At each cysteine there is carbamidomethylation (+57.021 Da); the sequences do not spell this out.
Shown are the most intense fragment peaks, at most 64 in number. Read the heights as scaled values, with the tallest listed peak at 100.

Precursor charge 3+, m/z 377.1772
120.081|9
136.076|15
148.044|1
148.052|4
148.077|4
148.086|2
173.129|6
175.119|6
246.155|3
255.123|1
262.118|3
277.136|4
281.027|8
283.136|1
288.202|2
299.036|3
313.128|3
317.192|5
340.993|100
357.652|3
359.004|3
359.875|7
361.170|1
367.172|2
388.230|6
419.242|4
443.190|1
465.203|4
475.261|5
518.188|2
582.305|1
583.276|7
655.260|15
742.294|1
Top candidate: SITLSDSAAAR with a calcium ion in place of two protons (+37.947 Da); the site is not settled (confidence 90%)
Measured neutral mass: 1128.510 Da
Interpreted peaks:
120.081|9 <unknown>
136.076|15 <unknown>
148.044|1 <unknown>
148.052|4 <unknown>
148.077|4 <unknown>
148.086|2 <unknown>
173.129|6 <a2>
175.119|6 <y1>
246.155|3 <y2>
255.123|1 <unknown>
262.118|3 <unknown>
277.136|4 <unknown>
281.027|8 <unknown>
283.136|1 <unknown>
288.202|2 <unknown>
299.036|3 <unknown>
313.128|3 <unknown>
317.192|5 <y3>
340.993|100 <unknown>
357.652|3 <unknown>
359.004|3 <unknown>
359.875|7 <unknown>
361.170|1 <unknown>
367.172|2 <unknown>
388.230|6 <y4>
419.242|4 <unknown>
443.190|1 <unknown>
465.203|4 <y9^2>
475.261|5 <y5>
518.188|2 <unknown>
582.305|1 <unknown>
583.276|7 <unknown>
655.260|15 <b6>
742.294|1 <b7>

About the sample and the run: The protease used was trypsin. The data come from Orbitrap Fusion Lumos. These are deconvoluted peaks, so an ion of higher charge, the precursor included, can appear at its 1+ m/z.